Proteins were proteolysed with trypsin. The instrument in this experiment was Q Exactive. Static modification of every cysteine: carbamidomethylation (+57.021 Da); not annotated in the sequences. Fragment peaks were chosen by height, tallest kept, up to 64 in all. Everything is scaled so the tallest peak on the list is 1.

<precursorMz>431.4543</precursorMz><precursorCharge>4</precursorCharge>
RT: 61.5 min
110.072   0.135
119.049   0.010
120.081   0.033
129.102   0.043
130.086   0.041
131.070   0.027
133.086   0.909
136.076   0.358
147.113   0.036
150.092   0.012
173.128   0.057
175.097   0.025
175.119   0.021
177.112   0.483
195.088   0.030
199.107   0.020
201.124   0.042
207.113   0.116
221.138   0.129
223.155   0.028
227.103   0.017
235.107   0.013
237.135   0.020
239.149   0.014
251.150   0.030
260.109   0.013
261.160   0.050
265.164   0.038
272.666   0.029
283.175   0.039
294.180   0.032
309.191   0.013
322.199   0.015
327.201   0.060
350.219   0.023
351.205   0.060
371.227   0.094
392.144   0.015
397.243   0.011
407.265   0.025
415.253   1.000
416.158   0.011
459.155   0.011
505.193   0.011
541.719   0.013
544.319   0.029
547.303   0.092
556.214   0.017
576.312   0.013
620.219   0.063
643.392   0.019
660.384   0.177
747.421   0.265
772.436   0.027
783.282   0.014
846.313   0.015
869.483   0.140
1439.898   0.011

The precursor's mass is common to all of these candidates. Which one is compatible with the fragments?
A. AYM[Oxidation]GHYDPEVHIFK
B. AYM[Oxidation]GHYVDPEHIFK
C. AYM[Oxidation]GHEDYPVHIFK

The answer is A. b and y ions matched in the spectrum: 10 for A, 6 for B and 8 for C.

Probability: 0.99
Fragment ions: 110.072 [Imm-H]; 120.081 [Imm-F]; 129.102 [y1-H2O]; 130.086 [y1-NH3]; 136.076 [Imm-Y]; 147.113 [y1]; 207.113 [a2]; 235.107 [b2]; 272.666 [y4++]; 294.180 [y2]; 322.199 [y5++]; 350.219 [int VHI]; 407.265 [y3]; 416.158 [int HYD]; 505.193 [int YDPE]; 544.319 [y4]; 576.312 [int PEVHI]; 643.392 [y5]; 772.436 [y6]; 869.483 [y7]